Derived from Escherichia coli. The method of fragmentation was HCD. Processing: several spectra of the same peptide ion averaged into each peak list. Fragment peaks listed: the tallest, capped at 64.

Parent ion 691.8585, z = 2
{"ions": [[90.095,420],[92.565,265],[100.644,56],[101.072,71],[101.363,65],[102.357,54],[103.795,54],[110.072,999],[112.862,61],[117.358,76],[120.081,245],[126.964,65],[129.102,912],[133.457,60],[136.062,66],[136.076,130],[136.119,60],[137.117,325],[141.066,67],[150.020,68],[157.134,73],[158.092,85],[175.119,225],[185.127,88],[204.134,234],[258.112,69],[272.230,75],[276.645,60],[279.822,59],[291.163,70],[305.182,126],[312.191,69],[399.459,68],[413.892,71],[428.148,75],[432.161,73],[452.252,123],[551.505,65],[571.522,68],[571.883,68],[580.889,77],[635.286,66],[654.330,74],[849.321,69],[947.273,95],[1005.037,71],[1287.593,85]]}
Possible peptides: {"KLSNNTACVFTGK": "fairly confident, 90%"}
PTMs: none
Formula: C59H99N17O19S
Matched intensity: 27%
Cleavages seen: 4 of 12
Marked peaks:
| m/z | ion |
|---|---|
| 120.081 | imm(F) |
| 129.102 | y1-H2O |
| 204.134 | y2 |
| 305.182 | y3 |
| 312.191 | b3-NH3 |
| 452.252 | y4 |
| 654.330 | y6 |